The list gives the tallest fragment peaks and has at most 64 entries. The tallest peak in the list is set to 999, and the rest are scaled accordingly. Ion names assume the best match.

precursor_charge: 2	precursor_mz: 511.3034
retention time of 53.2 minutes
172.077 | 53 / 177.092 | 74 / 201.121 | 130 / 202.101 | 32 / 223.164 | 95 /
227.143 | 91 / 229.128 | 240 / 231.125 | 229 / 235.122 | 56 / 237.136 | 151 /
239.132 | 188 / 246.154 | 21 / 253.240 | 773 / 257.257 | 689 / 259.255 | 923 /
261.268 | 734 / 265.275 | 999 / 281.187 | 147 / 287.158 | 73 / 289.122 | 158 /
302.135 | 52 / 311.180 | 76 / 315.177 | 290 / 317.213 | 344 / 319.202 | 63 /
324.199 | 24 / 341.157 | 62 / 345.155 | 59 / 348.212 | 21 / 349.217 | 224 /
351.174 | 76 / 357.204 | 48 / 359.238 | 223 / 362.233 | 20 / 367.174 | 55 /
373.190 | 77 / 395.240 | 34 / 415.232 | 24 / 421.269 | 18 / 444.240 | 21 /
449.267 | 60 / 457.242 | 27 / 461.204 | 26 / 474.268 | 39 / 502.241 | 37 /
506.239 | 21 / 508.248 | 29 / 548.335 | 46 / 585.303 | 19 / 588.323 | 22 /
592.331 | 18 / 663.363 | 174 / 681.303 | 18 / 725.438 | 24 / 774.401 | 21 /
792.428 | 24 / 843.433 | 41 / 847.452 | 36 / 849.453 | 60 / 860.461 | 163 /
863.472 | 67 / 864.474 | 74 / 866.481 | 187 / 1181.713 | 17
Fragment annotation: y2 = 246.15 | y3 = 359.24 | y4 = 474.27 | b1 = 362.23 | b2 = 449.27 | b3 = 548.34 | b4 = 663.36 | y2-NH3 = 229.13 | y4-NH3 = 457.24 | a2 = 421.27
Call: [+304.2071]-GSVDLAR
Assignment confidence: good
Formula: C37[13C]7H77N11[15N]2O14 | Matched intensity: 10% | Backbone bonds with an ion: 5 of 6 | Protein: Monofunctional C1-tetrahydrofolate synthase, mitochondrial (Mthfd1l, G3GU10) | Residues the ladder does not order: A6-R7

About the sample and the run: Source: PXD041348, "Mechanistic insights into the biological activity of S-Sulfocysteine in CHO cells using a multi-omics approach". Sample species: Cricetulus griseus. Experimental condition: run type: fraction series; strain: CHO-K1 GS; material: cells; extract: tryptic peptides, high pH reversed-phase fraction; fraction: fraction 2. Proteins were subjected to digestion with trypsin. The spectra were recorded on timsTOF Pro.